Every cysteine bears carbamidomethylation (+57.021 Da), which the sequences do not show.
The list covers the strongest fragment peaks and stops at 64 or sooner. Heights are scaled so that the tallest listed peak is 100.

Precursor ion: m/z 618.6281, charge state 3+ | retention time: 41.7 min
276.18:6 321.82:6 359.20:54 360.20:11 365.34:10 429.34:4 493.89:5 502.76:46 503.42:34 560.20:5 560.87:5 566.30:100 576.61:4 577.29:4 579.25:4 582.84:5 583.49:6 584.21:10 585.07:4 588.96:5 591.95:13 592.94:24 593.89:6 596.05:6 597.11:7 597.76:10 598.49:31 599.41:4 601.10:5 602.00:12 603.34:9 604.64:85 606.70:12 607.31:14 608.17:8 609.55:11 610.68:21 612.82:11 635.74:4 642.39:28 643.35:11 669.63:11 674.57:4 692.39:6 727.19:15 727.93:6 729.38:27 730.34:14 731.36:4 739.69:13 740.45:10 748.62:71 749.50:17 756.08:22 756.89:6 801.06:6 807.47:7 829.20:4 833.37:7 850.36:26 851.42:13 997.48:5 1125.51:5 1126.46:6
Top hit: (+43.01)-DGKYDLDFKSPADPSR (0.70); else anything else (0.30)
Precursor neutral mass: 1852.862 Da
Ions assigned: y6^2 at 321.82, y3 at 359.20, y3 13C at 360.20, y7^2 at 365.34, y8^2 at 429.34, y9^2 at 502.76, y15^3 at 566.30, b10-H2O^2 at 597.76, b10^2 at 606.70, parent-H2O^3 at 612.82, y6 at 642.39, y6 13C at 643.35, y12^2 at 674.57, y7 at 729.38, y7 13C at 730.34, b13-H2O^2 or b13-NH3^2 at 739.69, b13^2 at 748.62, y13^2 at 756.08, b7-NH3 at 833.37, b7 at 850.36, b7 13C at 851.42, b8 at 997.48, b9 at 1125.51

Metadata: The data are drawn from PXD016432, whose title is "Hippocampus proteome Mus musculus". The sample was taken from Mus musculus. The proteins had been digested by trypsin. Spectra from Orbitrap Fusion ETD, fragmentation method CID. Fragment m/z values are accurate only to about 0.5.